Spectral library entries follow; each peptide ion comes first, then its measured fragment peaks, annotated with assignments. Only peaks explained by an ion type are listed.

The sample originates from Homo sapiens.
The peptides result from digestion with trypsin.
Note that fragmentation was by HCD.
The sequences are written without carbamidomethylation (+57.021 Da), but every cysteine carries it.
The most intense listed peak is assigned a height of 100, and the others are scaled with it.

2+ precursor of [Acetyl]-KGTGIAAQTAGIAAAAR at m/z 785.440
[
175.119, 7 "y1"
246.157, 7 "y2"
317.194, 6 "y3"
329.183, 19 "b3"
386.205, 6 "b4"
388.233, 14 "y4"
459.268, 31 "y5"
471.294, 23 "a5"
481.282, 6 "b5-H2O"
499.288, 40 "b5"
552.317, 9 "b6-H2O"
570.328, 21 "b6"
623.355, 7 "b7-H2O"
629.374, 32 "y7"
671.877, 6 "y15++"
700.411, 25 "y8"
769.424, 7 "b8"
776.444, 65 "p-H2O++"
776.935, 50 "p-NH3++"
801.463, 29 "y9"
870.472, 7 "b9"
929.526, 28 "y10"
1000.558, 53 "y11"
1071.594, 100 "y12"
1111.609, 7 "b12"
1184.684, 7 "y13"
1241.704, 21 "y14"
]
Chance of being right: 0.99